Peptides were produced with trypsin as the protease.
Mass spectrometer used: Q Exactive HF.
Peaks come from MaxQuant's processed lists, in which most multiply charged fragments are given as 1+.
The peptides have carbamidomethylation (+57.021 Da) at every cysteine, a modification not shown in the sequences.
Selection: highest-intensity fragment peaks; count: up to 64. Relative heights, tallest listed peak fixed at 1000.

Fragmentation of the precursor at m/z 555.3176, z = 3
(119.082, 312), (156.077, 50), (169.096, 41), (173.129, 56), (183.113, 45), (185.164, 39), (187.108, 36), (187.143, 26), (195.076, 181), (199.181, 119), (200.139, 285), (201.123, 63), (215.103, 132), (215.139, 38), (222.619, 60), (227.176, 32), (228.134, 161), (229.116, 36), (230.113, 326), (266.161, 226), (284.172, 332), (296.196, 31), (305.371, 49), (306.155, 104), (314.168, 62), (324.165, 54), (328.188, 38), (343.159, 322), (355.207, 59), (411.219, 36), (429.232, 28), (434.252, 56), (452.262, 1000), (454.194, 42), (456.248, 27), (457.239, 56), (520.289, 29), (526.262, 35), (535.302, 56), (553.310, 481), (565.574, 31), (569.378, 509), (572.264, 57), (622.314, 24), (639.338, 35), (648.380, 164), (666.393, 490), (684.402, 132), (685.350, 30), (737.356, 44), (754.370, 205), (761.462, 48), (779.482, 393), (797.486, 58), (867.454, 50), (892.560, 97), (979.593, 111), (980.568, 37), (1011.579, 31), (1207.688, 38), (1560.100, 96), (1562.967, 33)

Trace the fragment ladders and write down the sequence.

The 3+ precursor at m/z 555.3176 corresponds to a neutral mass of 1662.931 Da.

With water plus a proton (19.018) as the starting point, the y ladder from the C-terminus reads:
y2 284.172: +265.154 = possibly H + K
y3 355.207: +71.035 = A
y4 452.262: +97.055 = P
y5 553.310: +101.048 = T
y6 666.393: +113.083 = L/I
y7 779.482: +113.089 = L/I
y8 892.560: +113.078 = L/I
y9 979.593: +87.033 = S
Mass difference, last y ion to MH+: 684.35 = a gap, left open

Take a proton (1.007) as the start and read the b series from the N-terminus:
b2 230.113: +229.106 = possibly Q + T
b4 457.239: +227.126 = possibly A + R, or L/I + N, or Q + V
b5 572.264: +115.025 = D
b6 685.350: +113.086 = L/I

What the steps support is [229.106 Da][227.126 Da]DLSLLLTPA[265.154 Da]; they leave the rest open. Mass does not tell L from I, so L stands for either.

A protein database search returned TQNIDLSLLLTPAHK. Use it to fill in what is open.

Gap 229.106 -> TQ (229.106)
Gap 227.126 -> NI (227.127)
Gap 265.154 -> HK (265.154)
Its calculated mass is 1662.930 Da, and the precursor gives 1662.931.

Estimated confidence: 0.99
Peaks accounted for:
284.17: y2
355.21: y3
452.26: y4
553.31: y5
666.39: y6
779.48: y7
892.56: y8
979.59: y9
230.11: b2
457.24: b4
572.26: b5
685.35: b6
266.16: y2-H2O
434.25: y4-H2O
535.30: y5-H2O
648.38: y6-H2O
761.46: y7-H2O
754.37: b7-H2O
867.45: b8-H2O
169.10: int PA
173.13: int LS-CO
183.11: int LS-H2O
187.14: int LT-CO
199.18: int LL-CO
200.14: int NI-CO
201.12: int LS
215.14: int LT
227.18: int LL
228.13: int NI
229.12: int ID
306.16: int PAH
343.16: int NID
429.23: int IDLS
456.25: int NIDL